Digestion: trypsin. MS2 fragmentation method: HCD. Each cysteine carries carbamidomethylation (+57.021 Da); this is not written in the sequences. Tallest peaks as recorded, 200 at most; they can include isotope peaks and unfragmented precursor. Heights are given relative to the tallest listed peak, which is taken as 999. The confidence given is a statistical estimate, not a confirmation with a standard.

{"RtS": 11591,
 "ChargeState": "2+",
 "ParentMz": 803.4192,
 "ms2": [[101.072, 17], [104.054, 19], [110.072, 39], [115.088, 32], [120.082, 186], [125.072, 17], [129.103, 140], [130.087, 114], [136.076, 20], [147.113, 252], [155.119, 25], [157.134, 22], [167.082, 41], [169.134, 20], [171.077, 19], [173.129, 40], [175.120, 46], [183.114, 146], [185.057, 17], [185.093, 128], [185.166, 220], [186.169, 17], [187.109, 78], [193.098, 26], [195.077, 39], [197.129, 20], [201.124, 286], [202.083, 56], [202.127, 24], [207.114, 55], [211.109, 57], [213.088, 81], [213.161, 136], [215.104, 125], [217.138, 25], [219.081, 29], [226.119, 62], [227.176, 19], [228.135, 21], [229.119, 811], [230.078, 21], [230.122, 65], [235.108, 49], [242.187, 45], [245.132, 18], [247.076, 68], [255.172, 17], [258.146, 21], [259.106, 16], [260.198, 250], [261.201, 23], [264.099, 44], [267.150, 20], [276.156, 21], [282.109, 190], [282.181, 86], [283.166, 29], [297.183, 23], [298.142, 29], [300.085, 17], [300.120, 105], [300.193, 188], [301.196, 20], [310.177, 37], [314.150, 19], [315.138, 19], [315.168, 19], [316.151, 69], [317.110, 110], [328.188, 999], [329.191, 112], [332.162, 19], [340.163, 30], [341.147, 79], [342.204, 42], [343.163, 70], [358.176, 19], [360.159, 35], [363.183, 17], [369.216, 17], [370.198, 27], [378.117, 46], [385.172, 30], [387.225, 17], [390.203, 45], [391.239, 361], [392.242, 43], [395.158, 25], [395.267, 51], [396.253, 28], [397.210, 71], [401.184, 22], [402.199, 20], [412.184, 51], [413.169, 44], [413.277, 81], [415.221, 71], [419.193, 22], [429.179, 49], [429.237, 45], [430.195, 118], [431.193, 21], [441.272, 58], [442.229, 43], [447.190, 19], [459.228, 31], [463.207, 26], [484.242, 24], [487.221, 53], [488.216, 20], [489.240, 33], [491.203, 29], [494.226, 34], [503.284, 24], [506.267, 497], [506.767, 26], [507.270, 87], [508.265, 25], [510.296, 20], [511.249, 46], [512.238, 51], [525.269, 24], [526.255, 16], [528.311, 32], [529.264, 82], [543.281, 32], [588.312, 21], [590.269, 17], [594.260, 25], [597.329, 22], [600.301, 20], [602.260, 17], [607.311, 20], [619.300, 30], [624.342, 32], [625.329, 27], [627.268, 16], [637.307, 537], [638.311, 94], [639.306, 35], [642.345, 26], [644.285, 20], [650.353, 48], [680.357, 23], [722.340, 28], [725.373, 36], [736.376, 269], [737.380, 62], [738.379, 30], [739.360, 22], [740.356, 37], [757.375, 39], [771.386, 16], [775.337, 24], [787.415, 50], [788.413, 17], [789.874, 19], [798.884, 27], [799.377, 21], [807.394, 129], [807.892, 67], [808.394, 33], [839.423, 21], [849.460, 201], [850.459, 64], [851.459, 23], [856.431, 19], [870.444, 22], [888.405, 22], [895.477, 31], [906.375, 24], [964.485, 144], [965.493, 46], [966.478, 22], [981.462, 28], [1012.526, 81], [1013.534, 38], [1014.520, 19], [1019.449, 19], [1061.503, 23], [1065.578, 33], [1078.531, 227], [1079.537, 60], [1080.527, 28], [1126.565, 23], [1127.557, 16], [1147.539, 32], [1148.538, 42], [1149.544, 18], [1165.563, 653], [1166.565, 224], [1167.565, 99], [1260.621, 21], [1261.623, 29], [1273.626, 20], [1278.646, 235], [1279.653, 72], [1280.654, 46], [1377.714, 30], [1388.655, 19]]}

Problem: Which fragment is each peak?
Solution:
- 147.113: y1
- 260.198: y2
- 391.239: y3
- 506.267: y4
- 637.307: y5
- 736.376: y6
- 849.460: y7
- 964.485: y8
- 1078.531: y9
- 1165.563: y10
- 1278.646: y11
- 1377.714: y12
- 229.119: b2
- 328.188: b3
- 441.272: b4
- 642.345: b6
- 757.375: b7
- 129.103: y1-H2O
- 130.087: y1-NH3
- 242.187: y2-H2O
- 489.240: y4-NH3
- 1061.503: y9-NH3
- 1148.538: y10-NH3
- 1261.623: y11-NH3
- 680.357: y12-H2O++
- 211.109: b2-H2O
- 310.177: b3-H2O
- 510.296: b5-H2O
- 624.342: b6-H2O
- 739.360: b7-H2O
- 740.356: b7-NH3
- 201.124: a2
- 300.193: a3
- 413.277: a4
- 185.166: int. VL-CO
- 187.109: int. DV-CO
- 202.083: int. SN
- 213.161: int. VL
- 215.104: int. DV
- 217.138: int. ML-CO
- 219.081: int. MN[Deamidated]-CO
- 230.078: int. ND
- 245.132: int. ML
- 247.076: int. MN[Deamidated]
- 315.168: int. LSN
- 317.110: int. SND
- 343.163: int. NDL
- 360.159: int. N[Deamidated]ML
- 378.117: int. MN[Deamidated]M
- 415.221: int. DVLS
- 430.195: int. LSND
- 442.229: int. NDLV
- 459.228: int. DLVM
- 491.203: int. MN[Deamidated]ML
- 104.054: imm. M
- 186.169: int. VL-CO 13C
- 202.127: a2 13C
- 230.122: b2 13C
- 261.201: y2 13C
- 301.196: a3 13C
- 329.191: b3 13C
- 392.242: y3 13C
- 507.270: y4 13C
- 638.311: y5 13C
- 737.380: y6 13C
- 738.379: y6 13C2
- 850.459: y7 13C
- 851.459: y7 13C2
- 965.493: y8 13C
- 1079.537: y9 13C
- 1149.544: y10-NH3 13C
- 1166.565: y10 13C
- 1167.565: y10 13C2
- 1279.653: y11 13C
- 1280.654: y11 13C2

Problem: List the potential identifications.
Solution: LDVLSNDLVMN[Deamidated]MLK
Reliability: 99%
Looks chimeric with: DPSFFSNPQDFNPQHFLNEK [z=3] - b2 213.088, y2 276.156, b3 300.120, y3 390.203, b4 447.190, y4 503.284, b5 594.260, y5 650.353, y6 787.415, y8 1012.526, y9 1126.565, y11 1388.655